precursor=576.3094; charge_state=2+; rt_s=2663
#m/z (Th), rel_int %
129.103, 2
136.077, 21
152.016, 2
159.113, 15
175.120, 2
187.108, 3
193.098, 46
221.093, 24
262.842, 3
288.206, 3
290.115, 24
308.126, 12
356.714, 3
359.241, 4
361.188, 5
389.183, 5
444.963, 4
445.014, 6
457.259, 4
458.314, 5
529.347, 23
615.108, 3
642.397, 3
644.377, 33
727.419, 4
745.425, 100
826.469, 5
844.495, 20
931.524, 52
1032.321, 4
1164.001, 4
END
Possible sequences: {"GYSVTDAVALR": "99%"}
Mods: none; Molecular formula: C50H82N14O17; Theoretical neutral mass: 1150.5982 Da; Matched intensity: 90%; Bond coverage: 9 of 10; Protein: Acidic fibroblast growth factor intracellular-binding protein (FIBP, O43427); Protein positions: 26-36; Taxon: Homo sapiens; Order not fixed by the main ion series: G1-Y2
Assignments:
mz,ion
136.077,imm(Y)
159.113,int(SV-28)
175.120,y1
187.108,int(SV)
193.098,a2
221.093,b2
288.206,y2
290.115,b3-18
308.126,b3
359.241,y3
389.183,b4-18
457.259,y9-18^2+
458.314,y4
529.347,y5
644.377,y6
727.419,y7-18
745.425,y7
844.495,y8
931.524,y9

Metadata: The sample was taken from Homo sapiens. Fragmentation method: HCD.